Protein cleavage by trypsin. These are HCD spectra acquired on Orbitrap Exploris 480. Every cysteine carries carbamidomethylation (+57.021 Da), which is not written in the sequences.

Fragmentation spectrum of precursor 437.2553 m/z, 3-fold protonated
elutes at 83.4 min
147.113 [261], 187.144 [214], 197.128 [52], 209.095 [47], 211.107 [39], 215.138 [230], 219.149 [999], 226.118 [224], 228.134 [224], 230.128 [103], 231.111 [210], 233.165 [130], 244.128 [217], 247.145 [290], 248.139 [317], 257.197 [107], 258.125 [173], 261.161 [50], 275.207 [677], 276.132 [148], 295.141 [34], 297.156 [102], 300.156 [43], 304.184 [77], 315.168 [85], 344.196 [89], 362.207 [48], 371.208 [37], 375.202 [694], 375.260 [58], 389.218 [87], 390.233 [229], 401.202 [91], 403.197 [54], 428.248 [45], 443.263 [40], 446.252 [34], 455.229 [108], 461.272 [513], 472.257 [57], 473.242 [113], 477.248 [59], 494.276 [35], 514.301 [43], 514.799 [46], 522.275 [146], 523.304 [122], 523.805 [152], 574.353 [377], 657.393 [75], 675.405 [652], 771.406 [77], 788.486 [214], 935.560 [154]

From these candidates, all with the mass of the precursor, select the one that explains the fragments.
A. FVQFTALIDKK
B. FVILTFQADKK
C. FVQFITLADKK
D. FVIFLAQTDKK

FVQFITLADKK, option C.

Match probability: 0.99
Peak annotations:
147.113 y1
187.144 internal IT-CO
197.128 internal IT-H2O
215.138 internal IT
219.149 a2
228.134 internal VQ
233.165 internal FI-CO
244.128 internal DK
247.145 b2
248.139 internal QF-CO
257.197 y2-H2O
261.161 internal FI
275.207 y2
276.132 internal QF
300.156 internal LAD
315.168 internal ADK
344.196 internal FIT-H2O
362.207 internal FIT
375.202 b3
389.218 internal QFI
390.233 y3
401.202 internal TLAD
428.248 internal LADK
443.263 y4-H2O
461.272 y4
494.276 a4
522.275 b4
523.304 y9-H2O^2
523.805 y9-NH3^2
574.353 y5
657.393 y6-H2O
675.405 y6
788.486 y7
935.560 y8